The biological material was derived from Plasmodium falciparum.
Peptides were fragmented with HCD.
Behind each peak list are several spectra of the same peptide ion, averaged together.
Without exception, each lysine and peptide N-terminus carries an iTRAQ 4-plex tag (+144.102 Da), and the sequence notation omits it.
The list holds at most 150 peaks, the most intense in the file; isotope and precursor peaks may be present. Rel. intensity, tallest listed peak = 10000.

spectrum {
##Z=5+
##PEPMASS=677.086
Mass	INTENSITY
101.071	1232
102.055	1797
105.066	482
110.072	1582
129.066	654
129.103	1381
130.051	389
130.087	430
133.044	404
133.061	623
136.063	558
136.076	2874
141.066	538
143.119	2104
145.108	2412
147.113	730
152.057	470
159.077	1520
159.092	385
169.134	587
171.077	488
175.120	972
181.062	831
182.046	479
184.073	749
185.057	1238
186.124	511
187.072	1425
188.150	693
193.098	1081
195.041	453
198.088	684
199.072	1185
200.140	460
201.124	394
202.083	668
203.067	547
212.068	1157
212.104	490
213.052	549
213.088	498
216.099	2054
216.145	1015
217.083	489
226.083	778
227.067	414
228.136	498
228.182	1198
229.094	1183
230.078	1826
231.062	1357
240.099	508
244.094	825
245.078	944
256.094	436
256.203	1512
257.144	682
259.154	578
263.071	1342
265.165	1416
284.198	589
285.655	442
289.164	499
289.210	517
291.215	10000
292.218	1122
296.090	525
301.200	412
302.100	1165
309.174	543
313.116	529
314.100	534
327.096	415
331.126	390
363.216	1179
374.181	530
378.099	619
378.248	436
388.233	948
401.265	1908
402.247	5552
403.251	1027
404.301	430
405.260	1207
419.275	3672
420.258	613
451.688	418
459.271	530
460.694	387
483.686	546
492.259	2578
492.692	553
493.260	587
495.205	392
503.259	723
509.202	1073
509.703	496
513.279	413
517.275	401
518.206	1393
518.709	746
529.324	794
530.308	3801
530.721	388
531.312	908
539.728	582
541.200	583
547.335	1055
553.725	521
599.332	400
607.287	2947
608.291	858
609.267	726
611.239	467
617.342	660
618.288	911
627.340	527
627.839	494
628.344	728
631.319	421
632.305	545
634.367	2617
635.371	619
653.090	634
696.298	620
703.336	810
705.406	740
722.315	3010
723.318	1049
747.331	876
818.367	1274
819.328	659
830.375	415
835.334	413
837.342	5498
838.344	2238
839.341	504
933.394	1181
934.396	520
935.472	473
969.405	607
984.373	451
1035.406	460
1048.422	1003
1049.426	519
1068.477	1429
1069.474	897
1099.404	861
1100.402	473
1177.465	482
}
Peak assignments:
* 291.215 = y1
* 419.275 = y2
* 547.335 = y3
* 634.367 = y4
* 705.406 = y5
* 216.145 = b1
* 363.216 = b2
* 492.259 = b3
* 607.287 = b4
* 722.315 = b5
* 837.342 = b6
* 984.373 = b7
* 1099.404 = b8
* 401.265 = y2-H2O
* 402.247 = y2-NH3
* 529.324 = y3-H2O
* 530.308 = y3-NH3
* 617.342 = y4-NH3
* 309.174 = y4-NH3²⁺
* 819.328 = b6-H2O
* 1035.406 = b8-CH4SO
* 188.150 = a1
* 302.100 = int DAD
* 313.116 = int DNT-H2O
* 331.126 = int DNT
* 378.099 = int DDM[+15.9949]
* 503.259 = int DDK
* 517.275 = int KDE
* 618.288 = int DDKD
* 632.305 = int EDDK
* 101.071 = Imm-Q
* 102.055 = Imm-E
* 145.108 = tag ion
* 292.218 = y1 M+1
* 403.251 = y2-NH3 M+1
* 493.260 = b3 M+1
* 531.312 = y3-NH3 M+1
* 608.291 = b4 M+1
* 635.371 = y4 M+1
* 723.318 = b5 M+1
* 838.344 = b6 M+1
* 839.341 = b6 M+2
* 1100.402 = b8 M+1
Peptide: AFEDDDM[+15.9949]DADNTEDDKDEADDASQQK (good, 90%)
Calculated mass: 3380.3959 Da
Share of listed intensity explained: 46%
Residues whose order the peaks leave open: A9-D21